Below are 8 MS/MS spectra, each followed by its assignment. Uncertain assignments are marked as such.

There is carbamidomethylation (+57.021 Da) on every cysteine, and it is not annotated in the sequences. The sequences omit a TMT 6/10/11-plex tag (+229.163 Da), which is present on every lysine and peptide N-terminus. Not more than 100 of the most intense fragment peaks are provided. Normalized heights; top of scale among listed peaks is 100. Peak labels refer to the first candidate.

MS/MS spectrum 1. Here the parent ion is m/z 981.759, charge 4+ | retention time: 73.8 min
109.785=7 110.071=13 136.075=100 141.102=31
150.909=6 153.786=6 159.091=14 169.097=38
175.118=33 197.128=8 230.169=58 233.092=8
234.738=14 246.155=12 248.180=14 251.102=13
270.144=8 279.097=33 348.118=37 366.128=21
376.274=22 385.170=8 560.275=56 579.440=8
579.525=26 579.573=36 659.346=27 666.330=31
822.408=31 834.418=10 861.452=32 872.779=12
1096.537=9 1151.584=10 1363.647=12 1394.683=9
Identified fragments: no assignments
Interpretation: unknown

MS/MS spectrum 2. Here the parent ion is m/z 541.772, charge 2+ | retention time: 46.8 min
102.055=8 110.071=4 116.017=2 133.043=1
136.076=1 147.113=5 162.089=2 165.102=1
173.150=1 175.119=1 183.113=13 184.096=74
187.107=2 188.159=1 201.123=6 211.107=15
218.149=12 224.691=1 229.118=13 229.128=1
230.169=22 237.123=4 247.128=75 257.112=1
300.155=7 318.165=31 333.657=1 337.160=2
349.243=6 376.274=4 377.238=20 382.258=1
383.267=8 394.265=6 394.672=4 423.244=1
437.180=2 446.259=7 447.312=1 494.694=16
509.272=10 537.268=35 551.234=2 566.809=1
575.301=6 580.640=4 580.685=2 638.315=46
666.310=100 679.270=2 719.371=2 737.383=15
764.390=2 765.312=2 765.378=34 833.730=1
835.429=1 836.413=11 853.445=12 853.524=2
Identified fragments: no assignments
Interpretation: unassigned

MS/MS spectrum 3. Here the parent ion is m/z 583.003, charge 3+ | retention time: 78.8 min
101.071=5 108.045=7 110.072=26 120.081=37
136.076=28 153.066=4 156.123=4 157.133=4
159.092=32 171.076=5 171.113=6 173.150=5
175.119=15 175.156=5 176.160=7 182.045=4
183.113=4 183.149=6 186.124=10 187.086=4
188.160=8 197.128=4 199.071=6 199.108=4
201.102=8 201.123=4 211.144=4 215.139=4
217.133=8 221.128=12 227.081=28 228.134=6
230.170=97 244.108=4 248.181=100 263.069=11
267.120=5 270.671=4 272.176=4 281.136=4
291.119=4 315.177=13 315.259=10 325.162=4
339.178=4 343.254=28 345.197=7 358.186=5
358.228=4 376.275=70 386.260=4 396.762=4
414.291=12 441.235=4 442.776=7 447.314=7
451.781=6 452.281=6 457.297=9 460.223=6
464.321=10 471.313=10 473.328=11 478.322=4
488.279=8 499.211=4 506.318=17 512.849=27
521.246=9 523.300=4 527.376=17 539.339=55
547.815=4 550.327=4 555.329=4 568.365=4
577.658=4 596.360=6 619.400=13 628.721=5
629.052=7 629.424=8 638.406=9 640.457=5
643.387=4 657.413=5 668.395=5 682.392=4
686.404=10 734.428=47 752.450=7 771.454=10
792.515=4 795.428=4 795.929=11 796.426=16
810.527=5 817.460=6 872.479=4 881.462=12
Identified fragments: no assignments
Interpretation: not identified

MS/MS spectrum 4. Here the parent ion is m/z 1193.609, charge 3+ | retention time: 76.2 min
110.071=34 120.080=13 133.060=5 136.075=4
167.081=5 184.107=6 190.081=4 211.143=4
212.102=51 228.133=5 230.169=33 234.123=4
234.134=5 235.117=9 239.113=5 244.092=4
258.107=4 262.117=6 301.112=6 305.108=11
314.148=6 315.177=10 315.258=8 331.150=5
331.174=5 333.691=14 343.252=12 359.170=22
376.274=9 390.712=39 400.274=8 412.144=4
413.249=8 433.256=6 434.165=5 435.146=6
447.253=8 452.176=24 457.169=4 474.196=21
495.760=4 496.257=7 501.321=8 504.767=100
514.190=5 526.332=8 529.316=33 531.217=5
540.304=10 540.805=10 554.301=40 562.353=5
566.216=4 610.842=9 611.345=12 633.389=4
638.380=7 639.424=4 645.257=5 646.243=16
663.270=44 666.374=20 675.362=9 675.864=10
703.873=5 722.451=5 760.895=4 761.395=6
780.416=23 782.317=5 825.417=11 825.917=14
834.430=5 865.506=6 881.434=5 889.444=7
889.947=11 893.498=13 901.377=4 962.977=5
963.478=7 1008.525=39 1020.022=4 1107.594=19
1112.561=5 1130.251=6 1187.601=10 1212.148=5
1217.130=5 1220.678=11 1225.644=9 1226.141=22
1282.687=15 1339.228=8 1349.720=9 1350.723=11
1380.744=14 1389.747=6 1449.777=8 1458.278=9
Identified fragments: no assignments
Interpretation: unidentified

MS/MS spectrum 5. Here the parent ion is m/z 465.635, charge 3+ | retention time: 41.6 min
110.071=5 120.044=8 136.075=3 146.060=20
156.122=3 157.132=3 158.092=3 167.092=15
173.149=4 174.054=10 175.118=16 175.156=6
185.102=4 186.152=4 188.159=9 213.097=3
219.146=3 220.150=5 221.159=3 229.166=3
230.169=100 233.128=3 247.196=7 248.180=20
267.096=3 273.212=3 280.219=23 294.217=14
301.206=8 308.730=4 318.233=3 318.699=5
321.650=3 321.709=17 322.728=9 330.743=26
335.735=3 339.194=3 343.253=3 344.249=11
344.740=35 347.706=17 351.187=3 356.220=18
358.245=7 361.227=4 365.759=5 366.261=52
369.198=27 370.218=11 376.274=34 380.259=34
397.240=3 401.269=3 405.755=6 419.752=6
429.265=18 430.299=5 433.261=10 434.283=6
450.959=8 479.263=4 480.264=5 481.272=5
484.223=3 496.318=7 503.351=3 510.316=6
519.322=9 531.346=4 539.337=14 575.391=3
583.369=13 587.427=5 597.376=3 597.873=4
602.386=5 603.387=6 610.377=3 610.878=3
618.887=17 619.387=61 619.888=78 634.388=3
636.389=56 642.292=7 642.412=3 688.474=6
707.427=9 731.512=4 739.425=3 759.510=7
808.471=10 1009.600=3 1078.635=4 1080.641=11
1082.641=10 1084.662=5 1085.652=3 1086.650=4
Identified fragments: no assignments
Interpretation: unknown

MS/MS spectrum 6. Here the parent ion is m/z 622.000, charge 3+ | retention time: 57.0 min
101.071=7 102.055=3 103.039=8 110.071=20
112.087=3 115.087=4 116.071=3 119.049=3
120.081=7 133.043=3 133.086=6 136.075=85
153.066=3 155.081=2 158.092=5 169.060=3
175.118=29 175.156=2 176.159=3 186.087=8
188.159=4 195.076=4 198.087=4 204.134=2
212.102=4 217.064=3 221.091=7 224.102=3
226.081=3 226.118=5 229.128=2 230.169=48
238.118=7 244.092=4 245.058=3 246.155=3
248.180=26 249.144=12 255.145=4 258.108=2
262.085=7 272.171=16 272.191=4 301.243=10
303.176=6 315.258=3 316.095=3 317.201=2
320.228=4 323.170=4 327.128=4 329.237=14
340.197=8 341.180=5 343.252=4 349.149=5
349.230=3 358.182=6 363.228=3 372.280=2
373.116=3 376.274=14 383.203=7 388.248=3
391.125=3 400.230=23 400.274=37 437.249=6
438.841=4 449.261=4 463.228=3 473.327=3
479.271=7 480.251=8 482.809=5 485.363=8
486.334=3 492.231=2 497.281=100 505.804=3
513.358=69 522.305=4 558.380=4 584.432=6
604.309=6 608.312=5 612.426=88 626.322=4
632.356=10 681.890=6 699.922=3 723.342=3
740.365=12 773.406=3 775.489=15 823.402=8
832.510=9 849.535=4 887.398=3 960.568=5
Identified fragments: no assignments
Interpretation: unknown

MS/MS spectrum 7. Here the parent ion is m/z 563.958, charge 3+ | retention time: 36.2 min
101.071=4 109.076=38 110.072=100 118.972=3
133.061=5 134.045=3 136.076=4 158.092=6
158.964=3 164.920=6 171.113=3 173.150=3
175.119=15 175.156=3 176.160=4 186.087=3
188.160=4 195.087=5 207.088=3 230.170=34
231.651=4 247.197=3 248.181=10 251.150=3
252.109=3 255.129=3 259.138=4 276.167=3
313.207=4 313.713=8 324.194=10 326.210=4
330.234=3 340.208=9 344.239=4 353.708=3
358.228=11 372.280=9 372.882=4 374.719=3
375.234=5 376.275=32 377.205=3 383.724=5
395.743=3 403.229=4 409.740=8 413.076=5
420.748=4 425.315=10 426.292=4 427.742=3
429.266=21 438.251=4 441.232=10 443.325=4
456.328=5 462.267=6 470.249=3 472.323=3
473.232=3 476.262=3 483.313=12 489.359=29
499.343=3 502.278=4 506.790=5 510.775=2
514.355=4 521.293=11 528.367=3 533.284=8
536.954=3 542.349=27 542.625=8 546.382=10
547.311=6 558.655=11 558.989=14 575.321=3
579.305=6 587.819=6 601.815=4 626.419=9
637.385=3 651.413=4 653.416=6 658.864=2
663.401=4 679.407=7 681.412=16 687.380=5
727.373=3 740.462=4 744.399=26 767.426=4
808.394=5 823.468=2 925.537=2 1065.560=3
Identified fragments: y(1) +R 175.119, y(2) +T 276.167, y(3) +V 375.234, y(7) 808.394, y(8)^2 +H 473.232, b(1) +M[+15.9949] 377.205, b(3) +IG 547.311, b(7)^2 470.249, y(1)-17 158.092, y(2)-17 259.138, y(6)-64 687.380, y(7)-64 744.399, y(8)-64^2 441.232, b(2)-64 426.292, b(3)-64 483.313, b(5)-64 681.412, precursor-64^3 542.625, Q immonium 101.071, H immonium 110.072, intact tag 230.170
Interpretation: M[+15.9949]IGPTHGQM[+15.9949]TVTR [likely, 65%]

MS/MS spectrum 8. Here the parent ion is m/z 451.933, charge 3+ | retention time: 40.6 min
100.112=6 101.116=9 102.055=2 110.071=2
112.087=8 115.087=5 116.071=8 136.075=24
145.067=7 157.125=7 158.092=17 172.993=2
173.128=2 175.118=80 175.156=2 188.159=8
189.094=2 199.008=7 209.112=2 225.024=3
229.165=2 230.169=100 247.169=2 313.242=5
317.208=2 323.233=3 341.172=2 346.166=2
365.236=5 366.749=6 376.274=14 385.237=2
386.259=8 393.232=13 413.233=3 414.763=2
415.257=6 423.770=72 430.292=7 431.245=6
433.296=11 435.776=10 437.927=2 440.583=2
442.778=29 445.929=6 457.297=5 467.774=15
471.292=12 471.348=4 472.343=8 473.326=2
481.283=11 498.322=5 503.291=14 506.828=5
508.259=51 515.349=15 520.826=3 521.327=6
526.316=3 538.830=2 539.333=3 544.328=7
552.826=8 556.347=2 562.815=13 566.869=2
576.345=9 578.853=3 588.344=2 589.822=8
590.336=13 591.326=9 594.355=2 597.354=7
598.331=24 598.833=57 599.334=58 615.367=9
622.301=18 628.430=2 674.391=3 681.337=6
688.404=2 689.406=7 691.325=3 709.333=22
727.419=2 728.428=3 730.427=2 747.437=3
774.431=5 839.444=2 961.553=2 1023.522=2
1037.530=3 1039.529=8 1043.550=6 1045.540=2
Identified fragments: no assignments
Interpretation: no confident match

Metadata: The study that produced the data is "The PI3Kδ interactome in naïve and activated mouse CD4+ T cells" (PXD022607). Biological source: Mus musculus. Affinity purification of biotin-tagged PI3K p110δ from primary mouse CD4+ T cells, compared with control purifications from BirA-only mice, identifies the p110δ interactome. Purifications from unstimulated and TCR-stimulated cells were compared, and the interactome of naïve CD4+ T cells was compared with that of IL-2-expanded T cell blasts. Three independent experiments were TMT10plex-labelled and pooled. Recorded for this sample: material: CD4+ T cell blasts; extract: streptavidin affinity purification; mixed: p110δ-AviTag vs control pull-down, unstimulated vs TCR-stimulated. Digestion enzyme: trypsin. The peptide ions were fragmented by HCD; the mass spectrometer was Q Exactive Plus.